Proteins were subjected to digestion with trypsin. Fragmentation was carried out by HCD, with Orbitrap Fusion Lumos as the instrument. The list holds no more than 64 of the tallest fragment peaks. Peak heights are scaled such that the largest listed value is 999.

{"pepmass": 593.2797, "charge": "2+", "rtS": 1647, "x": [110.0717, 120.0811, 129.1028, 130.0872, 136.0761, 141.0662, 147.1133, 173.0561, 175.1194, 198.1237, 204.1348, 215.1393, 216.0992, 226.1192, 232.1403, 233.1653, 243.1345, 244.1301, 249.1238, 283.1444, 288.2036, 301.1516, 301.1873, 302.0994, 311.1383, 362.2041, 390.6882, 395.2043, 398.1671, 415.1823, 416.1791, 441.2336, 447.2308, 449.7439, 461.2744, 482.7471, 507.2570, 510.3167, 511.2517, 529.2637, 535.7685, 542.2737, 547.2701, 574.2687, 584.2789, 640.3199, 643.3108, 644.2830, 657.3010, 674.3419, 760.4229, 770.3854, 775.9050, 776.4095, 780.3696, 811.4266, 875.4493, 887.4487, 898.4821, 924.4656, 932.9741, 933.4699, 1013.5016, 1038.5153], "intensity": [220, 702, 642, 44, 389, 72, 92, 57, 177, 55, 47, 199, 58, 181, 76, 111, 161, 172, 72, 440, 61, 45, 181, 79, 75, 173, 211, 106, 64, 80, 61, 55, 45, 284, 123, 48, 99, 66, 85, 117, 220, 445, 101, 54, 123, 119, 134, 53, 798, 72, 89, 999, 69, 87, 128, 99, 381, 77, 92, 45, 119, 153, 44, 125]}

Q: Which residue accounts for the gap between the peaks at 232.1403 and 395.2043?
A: With a residue mass of 163.0633, tyrosine (Y) matches the gap of 163.0640.

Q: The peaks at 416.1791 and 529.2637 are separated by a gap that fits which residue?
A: Here the gap is 113.0846, a match for leucine or isoleucine (L/I) with its residue mass of 113.0841.

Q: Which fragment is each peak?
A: 175.1194 [y1 +R] | 232.1403 [y2 +G] | 395.2043 [y3 +Y] | 542.2737 [y4 +F] | 657.3010 [y5 +D] | 770.3854 [y6 +L] | 898.4821 [y7 +K] | 449.7439 [y7 2+] | 1013.5016 [y8 +N(deam)] | 507.2570 [y8 2+] | 535.7685 [y9 2+ +G] | 173.0561 [b2 +DG] | 416.1791 [b4 +N(deam)K] | 529.2637 [b5 +L] | 441.2336 [y7-NH3 2+] | 398.1671 [b4-H2O] | 511.2517 [b5-H2O] | 584.2789 [precursor-H2O 2+] | 244.1301 [int N(deam)K] | 283.1444 [int FY-CO] | 301.1516 [int GN(deam)K] | 311.1383 [int FY] | 120.0811 [imm(F)] | 136.0761 [imm(Y)]

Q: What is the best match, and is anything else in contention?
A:
- DGN(deam)KLDFYGR (99%)

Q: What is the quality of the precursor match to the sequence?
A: Using the theoretical m/z of 593.2804, one obtains an error of -1.1 ppm.

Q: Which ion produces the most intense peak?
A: m/z 770.3854, ion y6, the last 6 residues (LDFYGR), charge 1+.

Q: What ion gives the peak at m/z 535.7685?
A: At m/z 535.7685: y9 2+, corresponding to the last 9 residues (GNKLDFYGR), charge 2+.

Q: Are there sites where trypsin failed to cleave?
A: 1 (after K4).